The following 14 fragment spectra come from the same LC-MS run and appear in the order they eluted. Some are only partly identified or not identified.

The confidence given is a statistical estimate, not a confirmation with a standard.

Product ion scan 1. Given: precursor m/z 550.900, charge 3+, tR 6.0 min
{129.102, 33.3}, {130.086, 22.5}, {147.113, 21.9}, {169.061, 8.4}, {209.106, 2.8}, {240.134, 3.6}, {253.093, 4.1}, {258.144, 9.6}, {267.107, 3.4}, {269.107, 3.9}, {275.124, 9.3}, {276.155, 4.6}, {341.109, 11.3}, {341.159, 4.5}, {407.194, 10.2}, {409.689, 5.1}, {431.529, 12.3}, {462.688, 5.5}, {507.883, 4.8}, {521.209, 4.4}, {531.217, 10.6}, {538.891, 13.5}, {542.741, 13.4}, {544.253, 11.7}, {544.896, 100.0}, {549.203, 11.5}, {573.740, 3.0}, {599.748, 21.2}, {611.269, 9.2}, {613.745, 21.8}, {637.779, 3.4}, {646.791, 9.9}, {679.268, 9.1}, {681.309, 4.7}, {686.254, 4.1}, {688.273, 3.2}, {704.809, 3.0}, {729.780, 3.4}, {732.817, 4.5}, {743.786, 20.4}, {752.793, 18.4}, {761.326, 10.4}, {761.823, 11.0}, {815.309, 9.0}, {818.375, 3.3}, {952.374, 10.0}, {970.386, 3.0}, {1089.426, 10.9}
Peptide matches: no reliable match
Precursor neutral mass: 1649.678 Da

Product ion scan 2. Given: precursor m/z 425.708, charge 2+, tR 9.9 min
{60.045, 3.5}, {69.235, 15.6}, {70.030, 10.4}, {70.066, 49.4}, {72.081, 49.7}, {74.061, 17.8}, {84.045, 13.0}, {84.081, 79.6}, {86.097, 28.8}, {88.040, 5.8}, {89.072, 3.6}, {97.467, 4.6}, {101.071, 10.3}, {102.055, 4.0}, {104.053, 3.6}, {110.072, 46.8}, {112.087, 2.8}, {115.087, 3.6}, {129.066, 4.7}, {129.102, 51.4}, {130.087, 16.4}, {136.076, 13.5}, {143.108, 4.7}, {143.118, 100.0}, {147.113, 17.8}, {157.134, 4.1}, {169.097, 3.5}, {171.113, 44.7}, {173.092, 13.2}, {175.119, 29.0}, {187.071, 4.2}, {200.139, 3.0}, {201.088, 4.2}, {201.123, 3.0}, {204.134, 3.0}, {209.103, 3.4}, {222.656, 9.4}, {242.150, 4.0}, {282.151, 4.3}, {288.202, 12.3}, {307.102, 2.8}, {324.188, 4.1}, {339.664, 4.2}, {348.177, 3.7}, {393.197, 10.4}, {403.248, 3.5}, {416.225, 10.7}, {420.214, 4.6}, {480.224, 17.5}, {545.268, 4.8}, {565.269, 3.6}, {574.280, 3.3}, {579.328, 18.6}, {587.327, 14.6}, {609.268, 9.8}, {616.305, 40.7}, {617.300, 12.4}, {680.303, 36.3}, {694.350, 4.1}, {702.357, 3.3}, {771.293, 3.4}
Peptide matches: {"AVAESAM(ox)R": 0.75, "other": 0.25}
Precursor neutral mass: 849.401 Da
Ion assignments:
- 60.045: imm. S
- 72.081: imm. V
- 84.045: imm. E-H2O
- 102.055: imm. E
- 104.053: imm. M
- 112.087: imm. R-NH3
- 143.118: a2
- 171.113: b2
- 175.119: y1
- 242.150: b3
- 416.225: y4-CH4SO
- 480.224: y4
- 545.268: y5-CH4SO
- 609.268: y5
- 616.305: y6-CH4SO
- 680.303: y6

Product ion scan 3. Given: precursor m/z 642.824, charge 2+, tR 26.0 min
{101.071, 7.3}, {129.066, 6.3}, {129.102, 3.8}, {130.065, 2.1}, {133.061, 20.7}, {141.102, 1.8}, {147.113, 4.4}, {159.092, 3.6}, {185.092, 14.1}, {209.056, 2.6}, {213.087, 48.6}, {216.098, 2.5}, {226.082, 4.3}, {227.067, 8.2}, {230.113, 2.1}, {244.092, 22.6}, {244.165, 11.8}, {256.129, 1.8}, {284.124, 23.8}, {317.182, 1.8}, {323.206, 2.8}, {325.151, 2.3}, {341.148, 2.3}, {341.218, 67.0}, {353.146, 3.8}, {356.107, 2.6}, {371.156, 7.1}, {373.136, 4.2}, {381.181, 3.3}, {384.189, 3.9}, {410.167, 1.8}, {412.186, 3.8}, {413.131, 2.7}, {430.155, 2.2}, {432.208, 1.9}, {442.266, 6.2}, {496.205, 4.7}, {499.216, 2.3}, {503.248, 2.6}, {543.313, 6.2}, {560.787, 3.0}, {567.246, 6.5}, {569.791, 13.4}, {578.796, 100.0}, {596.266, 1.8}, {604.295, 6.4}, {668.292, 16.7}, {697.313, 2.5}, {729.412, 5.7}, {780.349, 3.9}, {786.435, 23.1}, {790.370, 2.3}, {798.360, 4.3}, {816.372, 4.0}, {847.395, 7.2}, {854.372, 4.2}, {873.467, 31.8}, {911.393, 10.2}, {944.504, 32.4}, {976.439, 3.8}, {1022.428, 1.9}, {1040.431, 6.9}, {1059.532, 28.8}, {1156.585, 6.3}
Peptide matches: no peptide assigned
Precursor neutral mass: 1283.633 Da

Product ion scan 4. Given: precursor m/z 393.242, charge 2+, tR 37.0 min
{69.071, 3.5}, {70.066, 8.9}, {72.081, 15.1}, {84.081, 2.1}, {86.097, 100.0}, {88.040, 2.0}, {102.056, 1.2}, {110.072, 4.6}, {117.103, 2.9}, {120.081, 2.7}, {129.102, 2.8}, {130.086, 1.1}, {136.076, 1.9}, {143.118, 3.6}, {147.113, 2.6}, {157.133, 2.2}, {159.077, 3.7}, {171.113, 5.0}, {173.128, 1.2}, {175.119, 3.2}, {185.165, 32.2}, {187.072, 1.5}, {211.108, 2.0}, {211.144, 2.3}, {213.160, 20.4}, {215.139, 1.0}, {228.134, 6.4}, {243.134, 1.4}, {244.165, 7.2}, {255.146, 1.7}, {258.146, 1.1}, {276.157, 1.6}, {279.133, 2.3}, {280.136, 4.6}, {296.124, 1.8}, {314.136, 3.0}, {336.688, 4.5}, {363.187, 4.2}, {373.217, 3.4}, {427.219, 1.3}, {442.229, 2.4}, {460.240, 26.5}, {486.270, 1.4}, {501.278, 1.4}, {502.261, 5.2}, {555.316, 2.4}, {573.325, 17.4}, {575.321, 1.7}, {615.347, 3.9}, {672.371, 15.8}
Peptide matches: {"IVIESPK": 0.50, "other": 0.50}
Precursor neutral mass: 784.469 Da
Ion assignments:
- 70.066: imm. P
- 72.081: imm. V
- 84.081: imm. K-NH3
- 86.097: imm. L/I
- 102.056: imm. E
- 129.102: y1-H2O
- 130.086: y1-NH3
- 147.113: y1
- 185.165: a2
- 213.160: b2
- 215.139: int. IE-CO
- 243.134: int. IE
- 244.165: y2
- 296.124: int. ESP-H2O
- 314.136: int. ESP
- 427.219: int. IESP
- 442.229: y4-H2O
- 460.240: y4
- 555.316: y5-H2O
- 573.325: y5

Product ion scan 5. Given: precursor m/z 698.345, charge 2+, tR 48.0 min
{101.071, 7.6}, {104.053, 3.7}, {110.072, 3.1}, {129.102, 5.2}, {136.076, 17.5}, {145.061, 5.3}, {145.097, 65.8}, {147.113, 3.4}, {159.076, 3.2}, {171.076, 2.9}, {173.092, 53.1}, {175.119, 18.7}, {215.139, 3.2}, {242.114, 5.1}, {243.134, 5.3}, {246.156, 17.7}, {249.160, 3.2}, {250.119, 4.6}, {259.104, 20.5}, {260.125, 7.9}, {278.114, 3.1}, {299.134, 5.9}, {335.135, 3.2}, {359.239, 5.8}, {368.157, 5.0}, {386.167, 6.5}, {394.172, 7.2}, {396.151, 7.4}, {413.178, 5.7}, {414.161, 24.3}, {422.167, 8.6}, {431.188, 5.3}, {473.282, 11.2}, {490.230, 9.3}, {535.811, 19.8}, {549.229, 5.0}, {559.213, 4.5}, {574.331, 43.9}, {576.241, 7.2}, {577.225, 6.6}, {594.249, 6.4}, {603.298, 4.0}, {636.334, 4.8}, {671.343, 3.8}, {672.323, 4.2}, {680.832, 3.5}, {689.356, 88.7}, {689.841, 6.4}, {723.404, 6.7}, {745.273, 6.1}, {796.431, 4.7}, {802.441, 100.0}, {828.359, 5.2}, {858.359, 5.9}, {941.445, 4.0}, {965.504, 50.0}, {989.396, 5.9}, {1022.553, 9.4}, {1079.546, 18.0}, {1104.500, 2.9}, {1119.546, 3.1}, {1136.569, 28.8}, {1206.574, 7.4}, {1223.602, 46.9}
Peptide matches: unidentified
Precursor neutral mass: 1394.675 Da

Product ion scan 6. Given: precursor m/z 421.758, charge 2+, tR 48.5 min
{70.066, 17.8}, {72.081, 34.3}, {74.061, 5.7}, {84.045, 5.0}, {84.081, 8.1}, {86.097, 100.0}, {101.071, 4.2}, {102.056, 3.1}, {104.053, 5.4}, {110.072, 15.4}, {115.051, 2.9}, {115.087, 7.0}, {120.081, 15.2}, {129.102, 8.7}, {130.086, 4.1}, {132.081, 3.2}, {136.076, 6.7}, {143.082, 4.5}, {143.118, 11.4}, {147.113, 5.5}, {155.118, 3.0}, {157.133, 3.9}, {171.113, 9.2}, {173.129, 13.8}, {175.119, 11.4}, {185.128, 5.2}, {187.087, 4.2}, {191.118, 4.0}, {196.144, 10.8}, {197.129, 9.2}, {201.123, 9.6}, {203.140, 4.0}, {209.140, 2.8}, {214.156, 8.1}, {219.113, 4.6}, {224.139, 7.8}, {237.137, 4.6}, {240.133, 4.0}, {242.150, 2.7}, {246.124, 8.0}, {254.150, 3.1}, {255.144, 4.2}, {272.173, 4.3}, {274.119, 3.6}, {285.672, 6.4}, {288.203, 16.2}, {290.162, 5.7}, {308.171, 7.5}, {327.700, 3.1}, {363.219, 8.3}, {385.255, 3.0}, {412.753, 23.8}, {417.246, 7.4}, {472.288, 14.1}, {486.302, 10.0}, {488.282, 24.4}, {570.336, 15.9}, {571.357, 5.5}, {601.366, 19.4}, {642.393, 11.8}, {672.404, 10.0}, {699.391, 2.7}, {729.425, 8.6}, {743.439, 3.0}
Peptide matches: {"VATVSLPR": 0.90}
Formula: C37H67N11O11 | Precursor neutral mass: 841.501 Da | Residues whose order the peaks leave open: none
Ion assignments:
- 70.066: imm. P
- 72.081: imm. V
- 74.061: imm. T
- 86.097: imm. L/I
- 143.118: a2
- 171.113: b2
- 173.129: int. TV-CO
- 175.119: y1
- 201.123: int. TV
- 254.150: b3-H2O
- 255.144: y2-NH3
- 272.173: y2
- 327.700: y6-H2O++
- 363.219: y7-H2O++
- 385.255: y3
- 412.753: prec-H2O++
- 472.288: y4
- 571.357: y5
- 672.404: y6
- 743.439: y7

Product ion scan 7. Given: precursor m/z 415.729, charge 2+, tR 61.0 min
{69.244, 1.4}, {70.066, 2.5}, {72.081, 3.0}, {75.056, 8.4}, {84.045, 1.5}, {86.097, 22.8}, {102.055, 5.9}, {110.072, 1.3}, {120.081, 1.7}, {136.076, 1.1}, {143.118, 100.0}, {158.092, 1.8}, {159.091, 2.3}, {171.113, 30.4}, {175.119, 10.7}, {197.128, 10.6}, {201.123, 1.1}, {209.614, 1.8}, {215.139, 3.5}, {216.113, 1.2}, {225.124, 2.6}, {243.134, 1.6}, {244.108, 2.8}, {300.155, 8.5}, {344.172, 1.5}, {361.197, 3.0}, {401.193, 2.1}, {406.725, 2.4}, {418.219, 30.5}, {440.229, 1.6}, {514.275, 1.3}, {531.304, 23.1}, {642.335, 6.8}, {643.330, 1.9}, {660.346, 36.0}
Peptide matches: no confident match
Precursor neutral mass: 829.443 Da

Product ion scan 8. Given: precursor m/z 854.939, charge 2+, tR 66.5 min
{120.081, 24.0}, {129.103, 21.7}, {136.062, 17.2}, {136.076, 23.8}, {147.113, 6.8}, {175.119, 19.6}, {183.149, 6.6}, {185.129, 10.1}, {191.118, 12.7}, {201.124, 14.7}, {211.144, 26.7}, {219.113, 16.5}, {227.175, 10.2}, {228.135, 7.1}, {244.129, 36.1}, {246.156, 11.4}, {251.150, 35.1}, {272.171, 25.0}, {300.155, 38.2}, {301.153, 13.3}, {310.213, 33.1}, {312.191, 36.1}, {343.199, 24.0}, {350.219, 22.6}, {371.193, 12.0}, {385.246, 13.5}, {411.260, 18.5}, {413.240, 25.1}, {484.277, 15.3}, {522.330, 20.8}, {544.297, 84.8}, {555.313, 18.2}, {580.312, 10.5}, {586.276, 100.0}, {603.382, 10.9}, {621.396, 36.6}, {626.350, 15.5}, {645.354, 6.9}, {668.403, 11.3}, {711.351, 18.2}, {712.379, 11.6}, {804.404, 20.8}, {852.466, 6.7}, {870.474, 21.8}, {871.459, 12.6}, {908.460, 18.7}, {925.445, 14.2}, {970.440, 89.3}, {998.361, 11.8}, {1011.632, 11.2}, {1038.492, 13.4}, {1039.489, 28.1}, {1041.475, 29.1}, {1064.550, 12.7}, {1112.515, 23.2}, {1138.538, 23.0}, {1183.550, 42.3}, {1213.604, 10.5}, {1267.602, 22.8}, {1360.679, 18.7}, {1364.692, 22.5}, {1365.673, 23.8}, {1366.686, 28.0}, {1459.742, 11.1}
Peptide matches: none found
Precursor neutral mass: 1707.863 Da

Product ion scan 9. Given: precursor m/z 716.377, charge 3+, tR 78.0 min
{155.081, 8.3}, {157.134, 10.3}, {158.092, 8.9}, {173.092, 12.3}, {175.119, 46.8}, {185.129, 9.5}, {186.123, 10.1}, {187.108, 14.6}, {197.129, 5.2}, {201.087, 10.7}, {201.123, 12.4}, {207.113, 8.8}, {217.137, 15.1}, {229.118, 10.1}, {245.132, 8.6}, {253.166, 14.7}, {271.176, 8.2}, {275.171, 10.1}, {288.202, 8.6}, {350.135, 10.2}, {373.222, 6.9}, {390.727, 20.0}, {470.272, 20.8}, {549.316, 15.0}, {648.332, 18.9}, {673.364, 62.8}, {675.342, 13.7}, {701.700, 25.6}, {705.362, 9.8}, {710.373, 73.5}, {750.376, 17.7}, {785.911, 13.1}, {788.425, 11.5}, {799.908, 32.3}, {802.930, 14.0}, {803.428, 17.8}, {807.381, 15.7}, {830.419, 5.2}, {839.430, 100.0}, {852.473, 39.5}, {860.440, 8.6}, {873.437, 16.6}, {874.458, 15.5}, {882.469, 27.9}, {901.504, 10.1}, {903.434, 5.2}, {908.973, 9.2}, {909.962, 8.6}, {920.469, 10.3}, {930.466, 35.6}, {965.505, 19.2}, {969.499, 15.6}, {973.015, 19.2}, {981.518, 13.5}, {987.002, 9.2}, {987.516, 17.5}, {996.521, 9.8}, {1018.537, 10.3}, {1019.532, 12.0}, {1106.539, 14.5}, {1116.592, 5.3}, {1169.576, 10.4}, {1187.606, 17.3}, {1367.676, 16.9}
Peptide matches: no peptide assigned
Precursor neutral mass: 2146.109 Da

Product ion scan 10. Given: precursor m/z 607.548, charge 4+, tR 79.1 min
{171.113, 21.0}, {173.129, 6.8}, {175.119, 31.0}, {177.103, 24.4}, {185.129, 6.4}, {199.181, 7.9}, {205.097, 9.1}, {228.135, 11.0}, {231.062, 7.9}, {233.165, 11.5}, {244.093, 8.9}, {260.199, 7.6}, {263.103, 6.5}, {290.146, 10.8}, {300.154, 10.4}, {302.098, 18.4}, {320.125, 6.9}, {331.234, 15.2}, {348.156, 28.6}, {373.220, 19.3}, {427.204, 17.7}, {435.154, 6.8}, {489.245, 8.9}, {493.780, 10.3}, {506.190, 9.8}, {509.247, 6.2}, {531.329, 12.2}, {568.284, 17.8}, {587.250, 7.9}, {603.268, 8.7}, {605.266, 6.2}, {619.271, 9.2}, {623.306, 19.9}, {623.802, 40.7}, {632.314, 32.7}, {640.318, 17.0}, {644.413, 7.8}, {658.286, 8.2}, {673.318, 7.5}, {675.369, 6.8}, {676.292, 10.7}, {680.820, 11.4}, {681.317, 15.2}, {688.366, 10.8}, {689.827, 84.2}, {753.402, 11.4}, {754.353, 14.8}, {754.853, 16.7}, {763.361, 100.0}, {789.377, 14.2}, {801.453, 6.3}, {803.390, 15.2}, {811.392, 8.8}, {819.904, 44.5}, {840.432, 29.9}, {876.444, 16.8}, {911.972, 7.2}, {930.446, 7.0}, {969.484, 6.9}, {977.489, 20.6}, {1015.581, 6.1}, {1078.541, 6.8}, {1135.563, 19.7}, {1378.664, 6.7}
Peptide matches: not identified
Precursor neutral mass: 2426.163 Da

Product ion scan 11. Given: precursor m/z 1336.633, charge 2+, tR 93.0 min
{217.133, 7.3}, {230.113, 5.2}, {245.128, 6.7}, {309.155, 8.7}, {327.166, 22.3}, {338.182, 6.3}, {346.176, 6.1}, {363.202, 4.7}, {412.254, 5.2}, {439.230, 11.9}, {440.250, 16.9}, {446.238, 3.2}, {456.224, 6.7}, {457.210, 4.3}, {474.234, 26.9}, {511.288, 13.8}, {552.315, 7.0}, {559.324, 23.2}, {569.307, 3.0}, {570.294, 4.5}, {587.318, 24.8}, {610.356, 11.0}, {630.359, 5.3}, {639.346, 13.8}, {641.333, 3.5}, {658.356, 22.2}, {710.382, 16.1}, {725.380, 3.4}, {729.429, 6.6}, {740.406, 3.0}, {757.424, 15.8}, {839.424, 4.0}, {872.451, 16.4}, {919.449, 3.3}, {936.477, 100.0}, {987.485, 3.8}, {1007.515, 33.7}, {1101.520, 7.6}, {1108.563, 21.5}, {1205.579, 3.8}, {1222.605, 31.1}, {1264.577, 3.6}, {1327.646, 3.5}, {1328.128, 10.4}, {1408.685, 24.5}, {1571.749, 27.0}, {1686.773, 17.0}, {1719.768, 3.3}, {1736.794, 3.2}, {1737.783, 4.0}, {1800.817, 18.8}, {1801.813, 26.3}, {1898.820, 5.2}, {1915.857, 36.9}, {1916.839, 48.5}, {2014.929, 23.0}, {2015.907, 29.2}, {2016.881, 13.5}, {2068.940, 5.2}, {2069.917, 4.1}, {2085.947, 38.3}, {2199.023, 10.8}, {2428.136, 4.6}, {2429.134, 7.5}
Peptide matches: not identified
Precursor neutral mass: 2671.251 Da

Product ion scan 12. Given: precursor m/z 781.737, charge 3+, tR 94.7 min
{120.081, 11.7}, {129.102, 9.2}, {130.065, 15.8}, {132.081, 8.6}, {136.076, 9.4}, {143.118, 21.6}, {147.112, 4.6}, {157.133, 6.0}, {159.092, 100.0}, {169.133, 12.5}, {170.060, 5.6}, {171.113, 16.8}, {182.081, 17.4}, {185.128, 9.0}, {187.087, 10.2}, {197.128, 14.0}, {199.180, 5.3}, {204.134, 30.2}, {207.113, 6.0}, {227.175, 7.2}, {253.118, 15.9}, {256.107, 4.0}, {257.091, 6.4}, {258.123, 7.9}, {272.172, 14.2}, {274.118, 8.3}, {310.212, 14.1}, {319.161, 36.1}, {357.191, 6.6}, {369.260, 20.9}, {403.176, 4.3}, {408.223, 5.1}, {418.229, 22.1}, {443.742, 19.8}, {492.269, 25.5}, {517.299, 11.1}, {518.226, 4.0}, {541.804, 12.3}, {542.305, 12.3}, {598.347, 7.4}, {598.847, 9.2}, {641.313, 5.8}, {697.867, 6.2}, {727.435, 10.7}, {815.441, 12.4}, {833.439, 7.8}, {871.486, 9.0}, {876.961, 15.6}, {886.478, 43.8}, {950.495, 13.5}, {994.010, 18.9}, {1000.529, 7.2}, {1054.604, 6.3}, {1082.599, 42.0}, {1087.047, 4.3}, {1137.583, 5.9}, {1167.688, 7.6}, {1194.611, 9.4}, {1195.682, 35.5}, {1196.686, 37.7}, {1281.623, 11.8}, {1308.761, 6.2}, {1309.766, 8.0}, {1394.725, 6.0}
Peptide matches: unknown
Precursor neutral mass: 2342.189 Da

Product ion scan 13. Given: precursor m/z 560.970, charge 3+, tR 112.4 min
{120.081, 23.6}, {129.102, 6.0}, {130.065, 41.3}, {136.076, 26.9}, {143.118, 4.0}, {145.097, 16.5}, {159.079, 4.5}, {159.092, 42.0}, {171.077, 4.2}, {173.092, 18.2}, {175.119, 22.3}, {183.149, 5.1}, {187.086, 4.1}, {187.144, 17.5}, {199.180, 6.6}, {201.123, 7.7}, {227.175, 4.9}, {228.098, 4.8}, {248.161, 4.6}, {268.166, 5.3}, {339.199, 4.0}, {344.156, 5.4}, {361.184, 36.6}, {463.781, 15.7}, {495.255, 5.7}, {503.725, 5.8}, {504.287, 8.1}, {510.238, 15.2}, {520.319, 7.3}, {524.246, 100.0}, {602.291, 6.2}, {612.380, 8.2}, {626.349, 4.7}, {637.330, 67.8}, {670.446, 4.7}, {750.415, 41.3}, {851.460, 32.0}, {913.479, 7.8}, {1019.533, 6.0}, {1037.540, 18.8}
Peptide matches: {"ATLSTGLWTLLYGER": 0.90, "ATLSTGLWTILYGER": 0.05}
The sequence fits with Ile and with Leu.
Formula: C77H121N19O23 | Precursor neutral mass: 1679.888 Da | Residues whose order the peaks leave open: A1-T2, L3-L7, G13-E14
Ion assignments (top candidate):
- 136.076: imm. Y
- 145.097: a2
- 159.092: imm. W
- 173.092: b2
- 175.119: y1
- 199.180: int. LL-CO
- 201.123: int. LS
- 227.175: int. LL
- 268.166: b3-H2O
- 344.156: y3-NH3
- 361.184: y3
- 524.246: y4
- 626.349: b7-H2O
- 637.330: y5
- 750.415: y6
- 851.460: y7
- 913.479: b9-H2O
- 1019.533: y8-H2O
- 1037.540: y8

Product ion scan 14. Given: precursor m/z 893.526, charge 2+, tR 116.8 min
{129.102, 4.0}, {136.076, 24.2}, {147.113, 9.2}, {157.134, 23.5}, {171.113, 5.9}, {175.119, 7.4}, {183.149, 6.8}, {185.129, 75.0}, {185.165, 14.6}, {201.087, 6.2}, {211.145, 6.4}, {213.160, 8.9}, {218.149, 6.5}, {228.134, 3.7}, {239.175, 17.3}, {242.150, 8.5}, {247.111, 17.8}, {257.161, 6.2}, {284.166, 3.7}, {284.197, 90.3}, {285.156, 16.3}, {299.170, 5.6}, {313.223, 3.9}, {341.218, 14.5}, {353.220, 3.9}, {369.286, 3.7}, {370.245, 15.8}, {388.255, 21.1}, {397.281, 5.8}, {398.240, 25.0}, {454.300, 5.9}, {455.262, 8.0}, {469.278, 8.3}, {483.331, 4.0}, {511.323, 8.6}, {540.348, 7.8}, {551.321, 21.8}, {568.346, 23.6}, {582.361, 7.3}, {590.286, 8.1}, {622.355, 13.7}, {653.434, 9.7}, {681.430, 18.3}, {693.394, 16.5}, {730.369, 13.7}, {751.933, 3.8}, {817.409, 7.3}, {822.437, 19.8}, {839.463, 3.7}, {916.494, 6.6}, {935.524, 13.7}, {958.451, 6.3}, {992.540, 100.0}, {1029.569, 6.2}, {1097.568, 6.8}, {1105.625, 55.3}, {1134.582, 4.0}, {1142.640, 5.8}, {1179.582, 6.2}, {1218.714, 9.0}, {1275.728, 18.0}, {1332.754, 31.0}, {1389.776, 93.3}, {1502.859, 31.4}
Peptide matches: not identified
Precursor neutral mass: 1785.037 Da

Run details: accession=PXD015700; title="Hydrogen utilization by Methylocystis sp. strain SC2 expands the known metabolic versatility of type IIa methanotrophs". Sample origin: Methylocystis hydrogenophila. The peptides result from digestion with trypsin. Instrument: Q Exactive.